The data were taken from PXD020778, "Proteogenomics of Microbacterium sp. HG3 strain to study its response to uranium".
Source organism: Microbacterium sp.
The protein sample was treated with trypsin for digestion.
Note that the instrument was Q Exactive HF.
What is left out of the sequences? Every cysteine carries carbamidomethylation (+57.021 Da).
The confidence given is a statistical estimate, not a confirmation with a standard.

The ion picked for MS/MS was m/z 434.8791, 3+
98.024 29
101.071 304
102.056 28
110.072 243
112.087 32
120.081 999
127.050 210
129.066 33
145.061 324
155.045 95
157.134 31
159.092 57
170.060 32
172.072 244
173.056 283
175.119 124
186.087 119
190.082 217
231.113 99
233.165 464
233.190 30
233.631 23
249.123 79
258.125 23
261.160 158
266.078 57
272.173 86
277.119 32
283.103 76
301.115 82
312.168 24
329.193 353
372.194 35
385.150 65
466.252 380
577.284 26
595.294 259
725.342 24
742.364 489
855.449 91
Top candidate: DGQFLFEHGPR [confident]
Modifications: none
Chemical formula: C59H83N17O17
Calculated monoisotopic mass: 1301.6153 Da
Explained intensity: 82%
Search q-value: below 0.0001
Precursor neutral mass: 1301.615 Da
Order taken from the database: D1-G2
Peak identities: imm(Q) (101.071); imm(E) (102.056); imm(H) (110.072); imm(R-NH3) (112.087); imm(F) (120.081); a2 (145.061); b2-H2O (155.045); b2 (173.056); y1 (175.119); int. GQ (186.087); int. FL-CO (233.165); y4 2+ (233.631); int. FE-CO (249.123); int. FL (261.160); y2 (272.173); int. FE (277.119); b3-H2O (283.103); b3 (301.115); y3-NH3 (312.168); y3 (329.193); y4 (466.252); y5-H2O (577.284); y5 (595.294); y6-NH3 (725.342); y6 (742.364); y7 (855.449)